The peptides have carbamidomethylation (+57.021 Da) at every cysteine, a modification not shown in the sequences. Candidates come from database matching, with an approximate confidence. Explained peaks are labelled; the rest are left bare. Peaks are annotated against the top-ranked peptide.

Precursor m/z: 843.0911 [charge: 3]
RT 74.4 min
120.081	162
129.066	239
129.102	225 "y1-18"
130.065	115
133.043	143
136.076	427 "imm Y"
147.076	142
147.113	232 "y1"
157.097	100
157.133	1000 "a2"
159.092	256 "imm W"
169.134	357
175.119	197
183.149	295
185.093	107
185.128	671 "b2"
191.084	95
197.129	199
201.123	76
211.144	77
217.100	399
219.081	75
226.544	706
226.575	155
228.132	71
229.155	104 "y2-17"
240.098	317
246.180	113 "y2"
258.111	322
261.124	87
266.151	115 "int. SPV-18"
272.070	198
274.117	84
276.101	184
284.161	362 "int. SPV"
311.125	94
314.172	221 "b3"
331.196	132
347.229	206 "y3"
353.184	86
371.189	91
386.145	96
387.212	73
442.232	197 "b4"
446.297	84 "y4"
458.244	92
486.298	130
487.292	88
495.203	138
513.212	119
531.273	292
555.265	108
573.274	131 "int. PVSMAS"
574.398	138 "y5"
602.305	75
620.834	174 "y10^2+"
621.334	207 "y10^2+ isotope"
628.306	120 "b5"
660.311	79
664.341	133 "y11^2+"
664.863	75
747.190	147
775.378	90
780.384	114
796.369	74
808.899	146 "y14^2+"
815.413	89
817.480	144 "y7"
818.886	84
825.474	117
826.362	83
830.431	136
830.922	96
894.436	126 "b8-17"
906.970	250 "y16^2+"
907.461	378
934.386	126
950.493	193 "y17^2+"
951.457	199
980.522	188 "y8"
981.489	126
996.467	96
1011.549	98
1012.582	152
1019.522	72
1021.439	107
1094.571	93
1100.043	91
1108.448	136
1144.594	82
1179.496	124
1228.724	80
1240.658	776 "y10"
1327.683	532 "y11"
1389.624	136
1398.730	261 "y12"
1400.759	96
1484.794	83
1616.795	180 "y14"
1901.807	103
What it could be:
  AIEQWSPVSMASPYYNEKVTVK | high, 99%
Modifications: none; Calculated mass: 2526.2465 Da; Matched intensity: 44%; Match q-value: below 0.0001; From protein: ABC-type dipeptide transport system, periplasmic component (Ferpe_1837, H9UEE5); Species: Fervidobacterium pennivorans; Observed mass: 2526.251 Da

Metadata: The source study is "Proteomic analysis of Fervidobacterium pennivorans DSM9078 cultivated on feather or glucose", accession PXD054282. organism=Fervidobacterium pennivorans DSM 9078. Protein digestion was performed with trypsin. Acquisition was done on Orbitrap Exploris 480.